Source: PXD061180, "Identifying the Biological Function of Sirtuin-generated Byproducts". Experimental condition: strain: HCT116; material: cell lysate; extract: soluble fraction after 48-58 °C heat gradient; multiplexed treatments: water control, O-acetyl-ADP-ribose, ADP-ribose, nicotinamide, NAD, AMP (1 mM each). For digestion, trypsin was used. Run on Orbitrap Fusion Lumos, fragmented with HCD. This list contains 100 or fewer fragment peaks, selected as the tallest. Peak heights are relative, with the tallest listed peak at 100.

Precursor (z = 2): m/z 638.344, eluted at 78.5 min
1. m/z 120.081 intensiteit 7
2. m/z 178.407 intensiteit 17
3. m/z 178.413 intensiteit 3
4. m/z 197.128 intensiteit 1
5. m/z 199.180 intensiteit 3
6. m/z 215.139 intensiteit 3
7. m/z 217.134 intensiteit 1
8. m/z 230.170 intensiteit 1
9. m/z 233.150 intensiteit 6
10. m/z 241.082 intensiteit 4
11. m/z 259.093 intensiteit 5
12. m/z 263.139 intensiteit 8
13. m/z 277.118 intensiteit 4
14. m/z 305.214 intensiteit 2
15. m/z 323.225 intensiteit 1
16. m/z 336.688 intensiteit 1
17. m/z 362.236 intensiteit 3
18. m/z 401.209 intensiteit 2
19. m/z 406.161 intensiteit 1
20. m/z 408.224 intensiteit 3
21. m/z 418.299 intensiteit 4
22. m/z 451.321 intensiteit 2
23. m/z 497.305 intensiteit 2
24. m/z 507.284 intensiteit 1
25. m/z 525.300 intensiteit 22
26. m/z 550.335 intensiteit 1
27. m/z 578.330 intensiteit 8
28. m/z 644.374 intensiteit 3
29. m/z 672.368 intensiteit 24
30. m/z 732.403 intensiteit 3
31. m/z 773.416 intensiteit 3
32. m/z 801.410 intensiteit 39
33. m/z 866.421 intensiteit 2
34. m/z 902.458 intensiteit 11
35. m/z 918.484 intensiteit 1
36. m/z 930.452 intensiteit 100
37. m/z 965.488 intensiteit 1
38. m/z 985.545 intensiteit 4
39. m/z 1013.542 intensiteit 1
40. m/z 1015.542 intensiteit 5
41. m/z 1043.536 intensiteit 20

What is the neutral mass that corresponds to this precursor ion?
By the relation M = (m/z − 1.00728) × 2, M is 1274.673 Da.

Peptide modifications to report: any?
Yes, the peptide bears a TMTpro tag on the N-terminus.

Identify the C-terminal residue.
Residue: threonine (T).

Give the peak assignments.
m/z 120.08: imm(F)
m/z 215.14: y2-H2O
m/z 233.15: y2
m/z 241.08: int. EE-H2O
m/z 259.09: int. EE
m/z 277.12: int. FE
m/z 305.21: whole tag
m/z 362.24: b1
m/z 406.16: int. FEE
m/z 497.31: a2
m/z 507.28: b2-H2O
m/z 525.30: b2
m/z 644.37: a3
m/z 672.37: b3
m/z 773.42: a4
m/z 801.41: b4
m/z 902.46: a5
m/z 930.45: b5
m/z 1015.54: a6
m/z 1043.54: b6

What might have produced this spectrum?
(tmtpro)-GYFEELIT (confidence 0.99)

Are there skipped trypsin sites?
The peptide contains none.